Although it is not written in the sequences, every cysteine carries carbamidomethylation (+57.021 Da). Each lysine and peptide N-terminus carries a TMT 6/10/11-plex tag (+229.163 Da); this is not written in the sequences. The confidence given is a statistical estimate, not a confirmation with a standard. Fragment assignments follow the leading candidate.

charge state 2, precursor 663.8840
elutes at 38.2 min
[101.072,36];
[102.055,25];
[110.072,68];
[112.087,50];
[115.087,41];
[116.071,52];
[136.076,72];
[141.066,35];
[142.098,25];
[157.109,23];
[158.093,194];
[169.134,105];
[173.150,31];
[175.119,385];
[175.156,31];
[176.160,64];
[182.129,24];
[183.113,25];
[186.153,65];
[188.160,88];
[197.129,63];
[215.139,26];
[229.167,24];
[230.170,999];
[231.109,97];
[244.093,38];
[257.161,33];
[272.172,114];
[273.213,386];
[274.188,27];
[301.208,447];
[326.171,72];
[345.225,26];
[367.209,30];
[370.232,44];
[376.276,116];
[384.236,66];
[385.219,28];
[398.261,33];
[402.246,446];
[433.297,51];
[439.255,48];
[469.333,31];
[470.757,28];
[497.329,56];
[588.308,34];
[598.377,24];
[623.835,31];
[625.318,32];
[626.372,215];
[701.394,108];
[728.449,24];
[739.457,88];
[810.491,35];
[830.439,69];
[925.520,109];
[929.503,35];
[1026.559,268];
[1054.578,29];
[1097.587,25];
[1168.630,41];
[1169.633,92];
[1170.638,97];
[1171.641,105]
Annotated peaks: 175.119 (y1 +R) | 274.188 (y2 +V) | 402.246 (y3 +Q) | 588.308 (y5 +AD) | 701.394 (y6 +L) | 830.439 (y7 +E) | 929.503 (y8 +V) | 1026.559 (y9 +P) | 301.208 (b1 +A) | 398.261 (b2 +P) | 497.329 (b3 +V) | 626.372 (b4 +E) | 739.457 (b5 +L) | 810.491 (b6 +A) | 925.520 (b7 +D) | 157.109 (y1-H2O) | 158.093 (y1-NH3) | 257.161 (y2-NH3) | 384.236 (y3-H2O) | 385.219 (y3-NH3) | 273.213 (a1) | 469.333 (a3) | 598.377 (a4) | 169.134 (int(PV-CO)) | 197.129 (int(PV)) | 244.093 (int(DQ)) | 326.171 (int(PVE)) | 439.255 (int(PVEL)) | 625.318 (int(PVELAD)) | 101.072 (imm Q) | 102.055 (imm E) | 112.087 (imm R-NH3) | 230.170 (tag ion)
Matches:
- APVELADQVR	99%
PTMs: only the fixed ones
Calculated monoisotopic mass: 1325.7506 Da
Precursor error: +2.1 ppm
Share of listed intensity explained: 74%
Bonds covered: 9 of 9
Protein: Limbin (Evc2, Q8K1G2)
Protein positions: 844-853

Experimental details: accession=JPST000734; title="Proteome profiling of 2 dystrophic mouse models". Taxonomy: Mus musculus. Experimental condition: strain: C57BL/6 background; material: tibialis anterior muscle; health: mixed: healthy and Duchenne muscular dystrophy models; time: 80 weeks of age; multiplexed genotypes: wild type, mdx, mdx52 (3 mice each); fraction: IEF fraction 38. The digestion used trypsin. The spectra come from Q Exactive, and fragmentation was by HCD.